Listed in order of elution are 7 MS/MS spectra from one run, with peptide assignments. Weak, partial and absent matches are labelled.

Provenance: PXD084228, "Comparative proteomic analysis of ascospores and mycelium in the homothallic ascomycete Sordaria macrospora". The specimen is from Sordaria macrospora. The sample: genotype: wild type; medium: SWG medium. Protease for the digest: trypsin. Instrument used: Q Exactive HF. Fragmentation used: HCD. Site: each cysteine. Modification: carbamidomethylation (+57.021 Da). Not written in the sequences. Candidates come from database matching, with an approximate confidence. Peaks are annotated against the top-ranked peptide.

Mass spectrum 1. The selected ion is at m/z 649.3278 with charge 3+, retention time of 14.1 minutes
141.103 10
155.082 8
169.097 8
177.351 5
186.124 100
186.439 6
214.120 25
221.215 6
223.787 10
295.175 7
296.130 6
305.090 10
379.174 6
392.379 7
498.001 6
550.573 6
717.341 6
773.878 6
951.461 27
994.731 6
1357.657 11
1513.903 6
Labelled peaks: 186.124 is a2 | 951.461 is y8 | 214.120 is b2 | 155.082 is int(PG) | 717.341 is y6 | 773.878 is y14²⁺
Ranked matches:
1. NVGKPGSPEQPHDAQQQK selected as M+1 (uncertain, 60%)

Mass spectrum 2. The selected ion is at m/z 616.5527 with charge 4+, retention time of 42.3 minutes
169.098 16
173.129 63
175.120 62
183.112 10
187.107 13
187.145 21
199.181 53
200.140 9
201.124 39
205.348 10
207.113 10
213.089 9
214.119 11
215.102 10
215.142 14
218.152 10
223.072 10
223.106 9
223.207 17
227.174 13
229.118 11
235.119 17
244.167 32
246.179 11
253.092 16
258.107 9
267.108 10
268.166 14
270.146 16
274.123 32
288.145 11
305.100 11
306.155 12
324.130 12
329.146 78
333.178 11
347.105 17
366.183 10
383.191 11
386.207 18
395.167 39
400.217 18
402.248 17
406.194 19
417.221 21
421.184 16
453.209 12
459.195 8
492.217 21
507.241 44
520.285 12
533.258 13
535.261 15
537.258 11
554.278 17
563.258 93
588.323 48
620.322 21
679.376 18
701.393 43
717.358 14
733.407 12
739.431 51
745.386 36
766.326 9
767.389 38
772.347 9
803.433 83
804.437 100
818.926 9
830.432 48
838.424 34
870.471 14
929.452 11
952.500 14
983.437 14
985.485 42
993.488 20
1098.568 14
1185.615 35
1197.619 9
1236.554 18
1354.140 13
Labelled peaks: 563.258 is b6 | 507.241 is y5 | 985.485 is y9 | 1185.615 is y11 | 492.217 is b5 | 620.322 is y6 | 406.194 is y4 | 169.098 is b2 | 535.261 is a6 | 870.471 is y8 | 1098.568 is y10 | 733.407 is y7 | 306.155 is b3 | 288.145 is b3-H2O
Ranked matches:
1. APHADAPSN(deam)GGSTLSLDHLITGSDK selected as M+1 (probable, 85%)
From protein: Ornithine aminotransferase (SMACR_02234, A0A8S8ZBE3) | Position in protein: 2-26 | Taxon: Sordaria macrospora | Order not fixed by the main ion series: A1-P2, A4-D5, P7-L14, G22-K25

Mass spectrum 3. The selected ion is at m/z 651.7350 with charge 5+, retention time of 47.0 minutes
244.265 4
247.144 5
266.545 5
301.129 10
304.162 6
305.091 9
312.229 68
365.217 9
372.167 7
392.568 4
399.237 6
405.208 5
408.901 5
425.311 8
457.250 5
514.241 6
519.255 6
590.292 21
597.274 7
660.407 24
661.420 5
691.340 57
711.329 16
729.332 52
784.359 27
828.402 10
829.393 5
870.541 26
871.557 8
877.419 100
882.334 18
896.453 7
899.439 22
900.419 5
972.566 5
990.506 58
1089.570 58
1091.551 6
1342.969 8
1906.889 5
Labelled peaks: 729.332 is b7 | 870.541 is y8 | 660.407 is y6 | 899.439 is b9 | 711.329 is b7-H2O | 828.402 is b8 | 301.129 is b2 | 365.217 is y3 | 372.167 is b3 | 597.274 is b6-H2O | 514.241 is b5
Ranked matches:
1. YHAAATNVAIAAENEYAAHNYHPLPVVFAK selected as M+2 (favoured, 80%)
2. YHAAATNVAIAAEN(deam)EYAAHNYHPLPVVFAK selected as M+1 (outside chance, 5%)
Deamidation and a 13C precursor both add about 1 Da.
From protein: Ornithine aminotransferase (SMACR_02234, A0A8S8ZBE3) | Position in protein: 27-56 | Taxon: Sordaria macrospora

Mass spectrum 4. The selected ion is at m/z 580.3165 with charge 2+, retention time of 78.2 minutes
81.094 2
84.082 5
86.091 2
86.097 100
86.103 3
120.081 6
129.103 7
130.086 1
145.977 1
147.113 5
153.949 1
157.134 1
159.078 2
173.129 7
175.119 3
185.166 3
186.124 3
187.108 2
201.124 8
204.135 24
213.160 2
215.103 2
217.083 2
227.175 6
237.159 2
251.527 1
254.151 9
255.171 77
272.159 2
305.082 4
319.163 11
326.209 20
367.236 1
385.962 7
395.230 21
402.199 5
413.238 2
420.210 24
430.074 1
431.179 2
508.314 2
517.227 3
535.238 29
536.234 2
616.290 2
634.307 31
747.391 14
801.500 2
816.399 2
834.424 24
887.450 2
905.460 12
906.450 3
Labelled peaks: 86.097 is imm(L/I) | 255.171 is b2 | 634.307 is y6 | 535.238 is y5 | 420.210 is y4 | 204.135 is y2 | 834.424 is y8 | 395.230 is b4-H2O | 326.209 is b3 | 747.391 is y7 | 905.460 is y9 | 319.163 is y3 | 254.151 is int(LAS-H2O) | 201.124 is int(SL) | 129.103 is y1-H2O | 173.129 is int(SL-CO) | 227.175 is a2 | 147.113 is y1 | 84.082 is imm(K-NH3) | 402.199 is y4-H2O | 186.124 is y2-H2O | 517.227 is y5-H2O | 185.166 is int(LV-CO) | 159.078 is int(AS) | 887.450 is y9-H2O | 431.179 is int(VDTD) | 508.314 is b5-H2O | 213.160 is int(LV) | 217.083 is int(DT) | 272.159 is int(LAS) | 616.290 is y6-H2O | 237.159 is b2-H2O | 187.108 is y2-NH3 | 413.238 is b4 | 215.103 is int(VD) | 130.086 is y1-NH3
Ranked matches:
1. (fo)-ILASLVDTDGK (probable, 85%)
From protein: Peptidase M20 dimerisation domain-containing protein (SMACR_06937, A0A8S8ZS56) | Position in protein: 302-312 | Taxon: Sordaria macrospora | Order not fixed by the main ion series: I1-L2

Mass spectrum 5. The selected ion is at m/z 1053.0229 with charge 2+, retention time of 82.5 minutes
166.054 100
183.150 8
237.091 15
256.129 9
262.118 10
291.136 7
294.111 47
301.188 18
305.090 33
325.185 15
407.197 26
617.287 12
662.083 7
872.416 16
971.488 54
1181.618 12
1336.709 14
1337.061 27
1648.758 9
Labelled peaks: 166.054 is y1 | 971.488 is b9 | 294.111 is y3 | 407.197 is y4 | 325.185 is int(PIN) | 237.091 is y2 | 1181.618 is b11 | 262.118 is int(FN) | 256.129 is int(PGT)
Ranked matches:
1. VPGTPYQLDPINAAFNIGAM(ox) (probable, 90%)
From protein: 2-methylcitrate dehydratase (SMACR_01359, A0A8S8ZW27) | Position in protein: 145-164 | Taxon: Sordaria macrospora | Order not fixed by the main ion series: V1-D9, P10-I11, N12-N16

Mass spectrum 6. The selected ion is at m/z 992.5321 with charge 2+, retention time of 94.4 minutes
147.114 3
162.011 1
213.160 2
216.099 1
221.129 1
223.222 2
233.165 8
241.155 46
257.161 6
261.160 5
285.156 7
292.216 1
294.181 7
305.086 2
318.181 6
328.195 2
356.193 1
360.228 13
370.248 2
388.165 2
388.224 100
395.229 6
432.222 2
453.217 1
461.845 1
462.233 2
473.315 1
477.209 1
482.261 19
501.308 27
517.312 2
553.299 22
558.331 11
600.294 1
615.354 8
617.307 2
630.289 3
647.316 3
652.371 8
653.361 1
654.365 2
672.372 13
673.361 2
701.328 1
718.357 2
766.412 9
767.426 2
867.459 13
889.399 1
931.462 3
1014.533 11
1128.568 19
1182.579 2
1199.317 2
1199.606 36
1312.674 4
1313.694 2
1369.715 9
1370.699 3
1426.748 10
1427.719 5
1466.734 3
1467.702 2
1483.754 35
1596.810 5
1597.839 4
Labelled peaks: 388.224 is b3 | 241.155 is b2 | 1199.606 is y11 | 1483.754 is y15 | 501.308 is b4 | 553.299 is y5 | 482.261 is y4 | 1128.568 is y10 | 867.459 is y8 | 360.228 is a3 | 672.372 is b7 | 558.331 is b5 | 1014.533 is y9 | 1426.748 is y14 | 766.412 is y7 | 1369.715 is y13 | 615.354 is b6 | 233.165 is int(LF-CO) | 652.371 is y6 | 294.181 is y2 | 285.156 is int(NVA) | 395.229 is y3 | 318.181 is int(FIG) | 261.160 is int(LF) | 1466.734 is y15-NH3 | 147.114 is y1 | 213.160 is a2 | 1182.579 is y11-NH3 | 462.233 is int(FTNV) | 654.365 is b7-H2O | 356.193 is int(GIAN) | 477.209 is int(NFTN) | 473.315 is a4 | 216.099 is int(TN)
Ranked matches:
1. (fo)-VLFIGGGIANFTNVASTFK (probable, 90%)
From protein: ATP citrate synthase (acl2, A0A8S8ZNP2) | Position in protein: 390-408 | Taxon: Sordaria macrospora | Order not fixed by the main ion series: V1-L2

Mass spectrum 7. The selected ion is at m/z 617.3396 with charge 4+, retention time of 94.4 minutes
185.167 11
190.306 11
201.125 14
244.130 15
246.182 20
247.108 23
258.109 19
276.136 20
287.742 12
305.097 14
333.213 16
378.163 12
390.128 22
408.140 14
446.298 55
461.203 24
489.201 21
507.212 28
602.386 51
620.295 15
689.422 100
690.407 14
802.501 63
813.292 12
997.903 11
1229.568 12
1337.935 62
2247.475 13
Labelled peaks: 689.422 is y7 | 802.501 is y8 | 446.298 is y4 | 602.386 is y6 | 507.212 is b4 | 390.128 is b3-H2O | 489.201 is b4-H2O | 246.182 is y2 | 333.213 is y3 | 620.295 is b5 | 244.130 is int(SGV) | 408.140 is b3 | 201.125 is int(LS)
Ranked matches:
1. EYDVIVLGTGLTECILSGVLSVK selected as M+1 (probable, 90%)
From protein: Rab GDP dissociation inhibitor (SMACR_01701, A0A8S9A132) | Position in protein: 8-30 | Taxon: Sordaria macrospora | Order not fixed by the main ion series: E1-D3, V6-I15, G18-V19, V22-K23